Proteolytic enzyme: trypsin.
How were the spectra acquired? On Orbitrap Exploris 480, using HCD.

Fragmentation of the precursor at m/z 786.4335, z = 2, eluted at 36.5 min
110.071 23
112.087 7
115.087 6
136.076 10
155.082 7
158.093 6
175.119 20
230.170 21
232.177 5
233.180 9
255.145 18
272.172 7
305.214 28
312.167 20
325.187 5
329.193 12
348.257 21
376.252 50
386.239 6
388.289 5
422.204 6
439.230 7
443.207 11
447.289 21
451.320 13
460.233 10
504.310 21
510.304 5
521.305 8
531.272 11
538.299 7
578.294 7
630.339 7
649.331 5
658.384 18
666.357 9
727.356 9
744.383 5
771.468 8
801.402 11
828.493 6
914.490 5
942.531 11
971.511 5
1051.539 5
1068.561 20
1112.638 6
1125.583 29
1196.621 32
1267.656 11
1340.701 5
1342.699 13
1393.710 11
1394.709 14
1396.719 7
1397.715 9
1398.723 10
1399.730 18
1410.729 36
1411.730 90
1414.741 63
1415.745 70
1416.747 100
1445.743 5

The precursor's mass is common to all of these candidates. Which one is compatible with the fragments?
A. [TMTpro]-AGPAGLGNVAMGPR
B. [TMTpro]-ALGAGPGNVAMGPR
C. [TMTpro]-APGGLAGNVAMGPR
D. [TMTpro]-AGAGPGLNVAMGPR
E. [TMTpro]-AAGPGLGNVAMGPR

Answer: E
How many b and y ions does each candidate match? 17 for A, 14 for B, 14 for C, 16 for D and 21 for E.

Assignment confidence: confident
Annotated peaks:
  112.087 immonium R-NH3
  158.093 y1-NH3
  175.119 y1
  255.145 y2-NH3
  272.172 y2
  305.214 intact tag
  312.167 y3-NH3
  325.187 int. GPGL
  329.193 y3
  348.257 a1
  376.252 b1
  439.230 int. PGLGN
  443.207 y4-NH3
  447.289 b2
  460.233 y4
  504.310 b3
  531.272 y5
  538.299 int. PGLGNV
  630.339 y6
  658.384 b5
  727.356 y7-NH3
  744.383 y7
  771.468 b6
  801.402 y8
  828.493 b7
  914.490 y9
  942.531 b8
  971.511 y10
  1051.539 y11-NH3
  1068.561 y11
  1112.638 b10
  1125.583 y12
  1196.621 y13